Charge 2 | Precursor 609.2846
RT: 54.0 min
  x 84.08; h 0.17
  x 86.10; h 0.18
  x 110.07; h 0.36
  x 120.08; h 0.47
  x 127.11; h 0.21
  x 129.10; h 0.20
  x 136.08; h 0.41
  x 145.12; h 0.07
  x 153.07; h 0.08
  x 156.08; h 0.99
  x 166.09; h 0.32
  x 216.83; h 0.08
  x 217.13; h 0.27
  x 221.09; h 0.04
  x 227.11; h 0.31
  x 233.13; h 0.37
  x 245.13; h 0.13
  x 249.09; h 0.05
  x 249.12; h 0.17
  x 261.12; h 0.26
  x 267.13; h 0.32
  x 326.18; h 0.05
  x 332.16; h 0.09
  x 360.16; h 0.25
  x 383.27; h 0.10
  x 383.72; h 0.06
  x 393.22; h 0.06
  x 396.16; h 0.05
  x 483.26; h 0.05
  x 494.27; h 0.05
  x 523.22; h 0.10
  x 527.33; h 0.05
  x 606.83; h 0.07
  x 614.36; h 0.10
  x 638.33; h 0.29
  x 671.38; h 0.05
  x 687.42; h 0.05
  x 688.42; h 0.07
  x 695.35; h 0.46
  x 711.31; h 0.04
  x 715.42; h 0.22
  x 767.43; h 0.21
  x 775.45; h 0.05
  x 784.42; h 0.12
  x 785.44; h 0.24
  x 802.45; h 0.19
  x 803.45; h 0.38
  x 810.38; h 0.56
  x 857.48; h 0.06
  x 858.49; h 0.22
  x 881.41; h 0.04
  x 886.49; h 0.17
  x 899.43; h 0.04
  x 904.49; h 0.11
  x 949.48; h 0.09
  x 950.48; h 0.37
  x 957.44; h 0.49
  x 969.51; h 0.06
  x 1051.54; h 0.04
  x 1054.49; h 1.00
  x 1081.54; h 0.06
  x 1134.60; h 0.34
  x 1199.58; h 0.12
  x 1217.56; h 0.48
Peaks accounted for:
y1 156.08
y2 227.11
y3 326.18
y7 638.33
y8 695.35
y9 810.38
y10 957.44
y11 1054.49
b2 261.12
b4 523.22
a2 233.13
precursor 1217.56
int. PF-CO 217.13
int. PF 245.13
int. PFD 360.16
int. PGGTVA 483.26
imm. H 110.07
imm. F 120.08
imm. Y 136.08
Rank 1: YPFDGPGGTVAH
P(correct): 99%
Other candidates: -
Modified residues: none
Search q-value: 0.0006
Probably mixed in: RLLSGSTSM[Oxidation]TF, 2+, precursor 608.31. Ions: y1 166.09, y2 267.13, b3 383.27, b6 614.36, b8 802.45, b9 949.48

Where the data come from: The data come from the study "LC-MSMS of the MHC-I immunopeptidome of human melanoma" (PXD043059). The biological source of the sample is Homo sapiens. Sample conditions: extract: MHC class I immunoprecipitated peptides. The peptides under study were measured in the absence of a protease digestion step. The experiment used orbitrap as its mass spectrometer.